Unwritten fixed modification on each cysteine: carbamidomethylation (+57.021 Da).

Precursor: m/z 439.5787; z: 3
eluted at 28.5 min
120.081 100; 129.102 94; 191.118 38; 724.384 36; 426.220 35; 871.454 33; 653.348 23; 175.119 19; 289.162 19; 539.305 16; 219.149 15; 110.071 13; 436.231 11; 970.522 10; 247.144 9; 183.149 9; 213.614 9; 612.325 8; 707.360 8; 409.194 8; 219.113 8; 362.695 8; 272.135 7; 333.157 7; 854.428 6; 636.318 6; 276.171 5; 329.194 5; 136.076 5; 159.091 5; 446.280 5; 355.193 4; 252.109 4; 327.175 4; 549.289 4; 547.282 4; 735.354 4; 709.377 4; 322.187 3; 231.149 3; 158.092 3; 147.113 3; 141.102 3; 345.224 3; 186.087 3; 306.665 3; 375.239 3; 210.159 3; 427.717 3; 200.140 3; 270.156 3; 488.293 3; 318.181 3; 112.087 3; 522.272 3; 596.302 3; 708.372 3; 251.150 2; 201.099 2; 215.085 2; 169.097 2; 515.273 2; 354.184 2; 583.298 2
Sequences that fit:
* AFKVFANLHNR, probability 0.99
Modified residues: none
Formula: C61H93N19O14
Monoisotopic mass: 1315.7149 Da
Mass error: -0.5 ppm
Matched intensity: 73%
Neutral mass: 1315.714 Da
Residues the ladder does not order: A1-F2
Fragment annotation: 110.071 = H immonium, 112.087 = R-NH3 immonium, 120.081 = F immonium, 158.092 = y1-NH3, 175.119 = y1, 186.087 = internal-AN, 191.118 = a2, 201.099 = b2-H2O, 213.614 = y3 2+, 219.113 = b2, 219.149 = internal-VF-CO, 247.144 = internal-VF, 251.150 = internal-LH, 252.109 = internal-HN, 270.156 = y4 2+, 272.135 = y2-NH3, 276.171 = internal-FK, 289.162 = y2, 318.181 = internal-VFA, 327.175 = y5 2+, 329.194 = b3-H2O, 333.157 = internal-FAN, 354.184 = y6-NH3 2+, 362.695 = y6 2+, 375.239 = internal-FKV, 409.194 = y3-NH3, 426.220 = y3, 427.717 = y7-NH3 2+, 436.231 = y7 2+, 446.280 = b4, 539.305 = y4, 636.318 = y5-NH3, 653.348 = y5, 707.360 = y6-NH3, 724.384 = y6, 854.428 = y7-NH3, 871.454 = y7, 970.522 = y8

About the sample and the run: Fragment ions were generated by HCD. The sample consists of synthetic peptides.